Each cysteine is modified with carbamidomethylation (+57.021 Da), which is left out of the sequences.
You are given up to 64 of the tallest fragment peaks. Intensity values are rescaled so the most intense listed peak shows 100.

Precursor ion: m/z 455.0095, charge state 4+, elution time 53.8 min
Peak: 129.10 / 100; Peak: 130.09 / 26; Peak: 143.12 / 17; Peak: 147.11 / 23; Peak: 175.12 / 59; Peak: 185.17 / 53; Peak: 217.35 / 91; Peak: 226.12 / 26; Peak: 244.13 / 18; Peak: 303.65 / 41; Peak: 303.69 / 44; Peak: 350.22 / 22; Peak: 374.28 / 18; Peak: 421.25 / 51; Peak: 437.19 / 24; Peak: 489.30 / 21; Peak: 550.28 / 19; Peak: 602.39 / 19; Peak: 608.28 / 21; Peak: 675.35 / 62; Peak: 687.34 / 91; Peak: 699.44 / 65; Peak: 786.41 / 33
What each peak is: 147.11 = y1 | 374.28 = y3 | 489.30 = y4 | 602.39 = y5 | 699.44 = y6 | 350.22 = y6 2+ | 244.13 = b2 | 675.35 = b6 | 129.10 = y1-H2O | 130.09 = y1-NH3 | 226.12 = b2-H2O
Rank 1: DKVFNAIQTTPLDKVK
Probability: 90%
Chemical formula: C82H137N21O25
Monoisotopic mass: 1816.0094 Da
Bonds covered: 7 of 15
Source protein: Uracil-DNA glycosylase (ung, Q8DTV8)
Position in protein: 40-55
Organism: Streptococcus mutans
Stretches of unproven order: D1-K2, V3-A6, I7-T10, K14-V15

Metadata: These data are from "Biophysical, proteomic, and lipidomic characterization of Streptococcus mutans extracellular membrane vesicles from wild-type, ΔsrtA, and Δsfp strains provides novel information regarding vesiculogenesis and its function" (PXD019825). Taxon: Streptococcus mutans serotype C. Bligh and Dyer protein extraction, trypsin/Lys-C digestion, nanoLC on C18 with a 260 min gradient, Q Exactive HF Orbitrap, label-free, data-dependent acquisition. The sample: material: cytoplasmic membrane; medium: Terleckyj defined medium; genotype: wild type. The protein sample was treated with trypsin for digestion. Data were collected on Q Exactive HF.